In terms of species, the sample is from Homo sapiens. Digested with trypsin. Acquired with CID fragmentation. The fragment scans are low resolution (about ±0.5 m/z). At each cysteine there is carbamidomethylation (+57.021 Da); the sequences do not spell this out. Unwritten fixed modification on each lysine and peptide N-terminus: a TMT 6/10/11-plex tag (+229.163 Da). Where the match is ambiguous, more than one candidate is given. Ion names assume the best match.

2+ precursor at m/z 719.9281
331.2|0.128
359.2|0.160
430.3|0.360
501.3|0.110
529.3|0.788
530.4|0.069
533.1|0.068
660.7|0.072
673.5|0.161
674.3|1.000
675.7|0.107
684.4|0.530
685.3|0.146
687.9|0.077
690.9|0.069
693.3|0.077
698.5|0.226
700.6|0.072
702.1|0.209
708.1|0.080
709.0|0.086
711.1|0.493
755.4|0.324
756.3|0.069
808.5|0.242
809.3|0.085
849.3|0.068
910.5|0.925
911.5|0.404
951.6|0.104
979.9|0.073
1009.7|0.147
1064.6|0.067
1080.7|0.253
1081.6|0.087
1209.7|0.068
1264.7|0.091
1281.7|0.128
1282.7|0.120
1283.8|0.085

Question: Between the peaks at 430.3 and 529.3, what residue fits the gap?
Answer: The residue matching the gap of 99.0 is valine (V), residue mass 99.1.

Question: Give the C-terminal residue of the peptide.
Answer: R (arginine).

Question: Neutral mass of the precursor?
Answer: 1437.842 Da [(m/z − 1.00728) × 2].

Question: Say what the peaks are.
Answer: y6 684.4; y8 +PE 910.5; y9 +V 1009.7; y10 +A 1080.7; b1 +E 359.2; b2 +A 430.3; b3 +V 529.3; b5 +PE 755.4; b7 +PV 951.6; b8 +L 1064.6; b10 +LS 1264.7; a1 331.2; a3 501.3; parent-H2O(2+) 711.1; b3 isotope 530.4; y6 isotope 685.3; b5 isotope 756.3; y8 isotope 911.5; y10 isotope 1081.6

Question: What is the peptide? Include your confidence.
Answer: EAVPEPVLLSR [0.99]

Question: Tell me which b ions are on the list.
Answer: b1, b2, b3, b5, b7, b8 and b10.

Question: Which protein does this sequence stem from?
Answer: Transforming growth factor beta-1 proprotein (TGFB1, P01137), residues 142 to 152.

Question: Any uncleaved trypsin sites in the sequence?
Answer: No missed sites.

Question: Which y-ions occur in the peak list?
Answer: y6, y8, y9 and y10.